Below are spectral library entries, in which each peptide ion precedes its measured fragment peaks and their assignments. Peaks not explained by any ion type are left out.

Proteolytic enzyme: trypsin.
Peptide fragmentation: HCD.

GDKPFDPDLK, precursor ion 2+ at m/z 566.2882
101.107 / 35 = imm(K); 129.102 / 1000 = y1-H2O; 130.086 / 138 = y1-NH3; 147.110 / 105 = y1; 244.129 / 92 = internal-DK; 260.196 / 326 = y2; 283.137 / 55 = b3-H2O; 326.171 / 92 = internal-PDL; 472.278 / 477 = y4; 480.265 / 123 = y8++;
557.282 / 96 = precursor-H2O++; 572.234 / 48 = internal-PFDPD; 587.305 / 74 = y5; 660.300 / 354 = b6; 734.364 / 61 = y6; 831.430 / 346 = y7; 872.372 / 179 = b8
Match probability: 99%